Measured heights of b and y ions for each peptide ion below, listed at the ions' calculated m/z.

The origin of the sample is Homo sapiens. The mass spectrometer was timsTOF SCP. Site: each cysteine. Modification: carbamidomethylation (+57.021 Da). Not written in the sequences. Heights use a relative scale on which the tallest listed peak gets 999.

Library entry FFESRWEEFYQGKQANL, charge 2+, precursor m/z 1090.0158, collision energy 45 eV
295.144, 862 b2
424.187, 712 b3
445.241, 999 y4
630.357, 301 y6
758.416, 506 y7
853.399, 370 b6
921.479, 137 y8
1111.484, 479 b8
1197.590, 944 y10
1258.553, 547 b9

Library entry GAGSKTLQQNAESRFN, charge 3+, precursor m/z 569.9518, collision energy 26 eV
372.206, 624 b8²⁺
401.214, 558 b5
436.230, 713 y3
483.225, 360 y8²⁺
502.262, 705 b6
523.262, 220 y4
528.775, 639 b11²⁺
615.346, 639 b7
652.305, 800 y5
654.321, 632 y11²⁺
723.342, 235 y6
743.405, 345 b8
788.397, 999 b15²⁺
790.395, 463 y14²⁺
837.385, 345 y7
871.463, 73 b9
965.444, 330 y8

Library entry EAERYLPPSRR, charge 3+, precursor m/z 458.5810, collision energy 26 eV
306.682, 999 y5²⁺
363.224, 761 y6²⁺
418.252, 353 y3
430.219, 161 b7²⁺
444.756, 415 y7²⁺
486.231, 577 b4
515.305, 938 y4
522.807, 822 y8²⁺
612.358, 461 y5
622.847, 407 y10²⁺
649.294, 622 b5
762.378, 500 b6

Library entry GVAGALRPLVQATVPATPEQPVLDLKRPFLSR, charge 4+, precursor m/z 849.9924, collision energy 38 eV
285.156, 999 b4
356.193, 500 b5
469.277, 508 b6
522.303, 377 y4
531.825, 789 b11²⁺
567.343, 508 b12²⁺
617.867, 500 b13²⁺
619.356, 245 y5
625.378, 193 b7
667.401, 456 b14²⁺
720.938, 675 y12²⁺
722.431, 666 b8
784.967, 596 y13²⁺
835.515, 202 b9
850.496, 447 b18²⁺
898.015, 561 y15²⁺
934.583, 543 b10
984.057, 579 y17²⁺
1016.636, 219 y8
1032.584, 631 y18²⁺
1062.642, 210 b11
1082.118, 307 y19²⁺
1133.650, 394 b23²⁺
1333.795, 456 b14

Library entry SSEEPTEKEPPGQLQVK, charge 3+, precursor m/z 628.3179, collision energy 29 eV
246.181, 577 y2
304.114, 253 b3
308.195, 802 y5²⁺
374.240, 176 y3
385.232, 943 y7²⁺
433.157, 415 b4
433.758, 429 y8²⁺
487.324, 352 y4
498.280, 450 y9²⁺
509.222, 204 b9²⁺
562.327, 450 y10²⁺
615.382, 450 y5
626.848, 492 y11²⁺
631.257, 253 b6
672.404, 380 y6
677.372, 260 y12²⁺
725.899, 999 y13²⁺
760.300, 464 b7
769.457, 408 y7
790.420, 443 y14²⁺
854.941, 345 y15²⁺
866.509, 563 y8
888.395, 246 b8
898.457, 134 y16²⁺

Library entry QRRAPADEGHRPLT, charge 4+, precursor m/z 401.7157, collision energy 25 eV
243.655, 999 y4²⁺
285.167, 468 b2
330.202, 357 y3
398.215, 769 b7²⁺
405.217, 182 y7²⁺
462.730, 166 y8²⁺
462.736, 579 b8²⁺
486.303, 579 y4
491.247, 571 b9²⁺
512.305, 658 b4
623.362, 516 y5
637.827, 491 b11²⁺
680.395, 666 b6
981.486, 222 b9